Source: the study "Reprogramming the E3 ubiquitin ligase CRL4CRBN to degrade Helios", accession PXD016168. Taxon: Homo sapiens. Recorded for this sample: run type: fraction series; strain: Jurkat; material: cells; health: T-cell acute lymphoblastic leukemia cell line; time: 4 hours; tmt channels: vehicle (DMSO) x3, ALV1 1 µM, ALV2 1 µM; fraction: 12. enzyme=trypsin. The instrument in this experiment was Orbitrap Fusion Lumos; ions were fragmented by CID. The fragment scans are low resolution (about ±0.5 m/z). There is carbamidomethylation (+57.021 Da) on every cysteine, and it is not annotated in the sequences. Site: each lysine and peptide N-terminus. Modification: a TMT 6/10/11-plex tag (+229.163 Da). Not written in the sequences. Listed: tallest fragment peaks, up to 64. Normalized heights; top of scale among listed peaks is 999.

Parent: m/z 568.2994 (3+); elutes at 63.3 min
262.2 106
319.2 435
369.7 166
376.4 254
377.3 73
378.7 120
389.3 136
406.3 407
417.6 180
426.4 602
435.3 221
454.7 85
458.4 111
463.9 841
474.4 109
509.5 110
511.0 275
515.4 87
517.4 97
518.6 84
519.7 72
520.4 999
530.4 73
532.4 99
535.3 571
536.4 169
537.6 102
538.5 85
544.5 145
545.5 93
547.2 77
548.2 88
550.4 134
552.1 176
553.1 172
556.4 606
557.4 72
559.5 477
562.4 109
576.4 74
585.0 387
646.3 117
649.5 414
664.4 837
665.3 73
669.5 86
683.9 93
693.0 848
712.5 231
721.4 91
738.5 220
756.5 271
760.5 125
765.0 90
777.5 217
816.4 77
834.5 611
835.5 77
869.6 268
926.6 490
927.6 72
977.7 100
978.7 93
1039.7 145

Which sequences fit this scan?
VEGPGSLGLEESGSR
Est. probability: 99%

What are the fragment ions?
262.2 y2, 319.2 y3, 406.3 y4, 535.3 y5, 664.4 y6, 777.5 y7, 834.5 y8, 474.4 y9^2, 458.4 b2, 515.4 b3, 669.5 b5, 756.5 b6, 869.6 b7, 435.3 b7^2, 926.6 b8, 463.9 b8^2, 1039.7 b9, 520.4 b9^2, 585.0 b10^2, 649.5 b11^2, 693.0 b12^2, 721.4 b13^2, 765.0 b14^2, 646.3 y6-18, 816.4 y8-18, 738.5 b6-18, 426.4 b7-18^2, 712.5 b13-18^2, 389.3 y7^2 or y4-17, 562.4 precursor-18^3, 536.4 y5 isotope, 665.3 y6 isotope, 835.5 y8 isotope, 927.6 b8 isotope

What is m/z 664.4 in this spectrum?
It is y6 at m/z 664.4: the last 6 residues (EESGSR), charge 1+.

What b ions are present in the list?
b2, b3, b5, b6, b7, b8, b9, b10, b11, b12, b13 and b14.

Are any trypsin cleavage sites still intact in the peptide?
No missed sites.